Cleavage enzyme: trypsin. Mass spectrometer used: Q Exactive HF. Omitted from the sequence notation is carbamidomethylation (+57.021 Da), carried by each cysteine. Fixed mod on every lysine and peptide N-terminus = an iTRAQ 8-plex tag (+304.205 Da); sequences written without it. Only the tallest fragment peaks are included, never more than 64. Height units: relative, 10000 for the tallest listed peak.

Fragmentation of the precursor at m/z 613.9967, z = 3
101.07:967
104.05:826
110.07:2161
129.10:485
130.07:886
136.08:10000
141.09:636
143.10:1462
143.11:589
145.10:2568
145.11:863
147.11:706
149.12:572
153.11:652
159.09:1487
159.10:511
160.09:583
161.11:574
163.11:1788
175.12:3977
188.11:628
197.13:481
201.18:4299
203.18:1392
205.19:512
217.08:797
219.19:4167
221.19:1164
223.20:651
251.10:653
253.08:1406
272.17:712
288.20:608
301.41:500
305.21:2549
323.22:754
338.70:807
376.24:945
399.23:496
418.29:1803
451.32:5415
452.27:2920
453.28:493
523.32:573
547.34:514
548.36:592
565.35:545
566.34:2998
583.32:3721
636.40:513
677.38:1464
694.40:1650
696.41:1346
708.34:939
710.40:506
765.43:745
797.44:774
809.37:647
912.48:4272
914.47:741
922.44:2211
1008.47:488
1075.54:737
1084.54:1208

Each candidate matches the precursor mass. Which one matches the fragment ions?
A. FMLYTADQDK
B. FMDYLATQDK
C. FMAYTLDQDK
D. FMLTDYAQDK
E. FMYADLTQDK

D, FMLTDYAQDK.

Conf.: near certain, 99%
Ions assigned: y1 at 451.32; y2 at 566.34; y3 at 694.40; y4 at 765.43; b1 at 452.27; b2 at 583.32; b3 at 696.41; b5 at 912.48; b6 at 1075.54; y3-NH3 at 677.38; y3-H2O^2+ at 338.70; Q immonium at 101.07; M immonium at 104.05; Y immonium at 136.08